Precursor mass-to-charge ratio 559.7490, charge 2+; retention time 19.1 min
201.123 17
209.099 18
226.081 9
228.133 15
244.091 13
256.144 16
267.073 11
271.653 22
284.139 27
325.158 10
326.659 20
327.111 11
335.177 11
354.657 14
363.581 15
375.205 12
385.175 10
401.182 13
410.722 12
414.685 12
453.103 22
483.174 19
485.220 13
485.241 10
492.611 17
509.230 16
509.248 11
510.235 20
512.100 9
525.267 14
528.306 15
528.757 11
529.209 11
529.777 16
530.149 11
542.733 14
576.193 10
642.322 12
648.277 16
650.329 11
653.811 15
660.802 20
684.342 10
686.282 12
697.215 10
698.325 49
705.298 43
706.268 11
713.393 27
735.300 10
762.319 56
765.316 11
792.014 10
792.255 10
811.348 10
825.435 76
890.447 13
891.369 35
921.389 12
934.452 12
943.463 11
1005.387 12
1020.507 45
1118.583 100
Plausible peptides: {"LNEGGYYM[Oxidation]R": 0.90}
Modifications: oxidation on M8
Monoisotopic mass: 1117.4862 Da
Share of listed intensity explained: 19%
Residues the ladder does not order: L1-N2, Y7-R9
Peak identities: {"762.319": "y6", "698.325": "y6-CH4SO", "705.298": "y5", "891.369": "y7", "648.277": "y4", "228.133": "b2", "485.220": "y3"}

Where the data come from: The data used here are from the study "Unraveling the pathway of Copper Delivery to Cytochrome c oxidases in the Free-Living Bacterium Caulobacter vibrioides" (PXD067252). Source organism: Caulobacter vibrioides NA1000. The sample: strain: NA1000; material: whole cells. Digestion: trypsin. Instrument used: timsTOF Pro.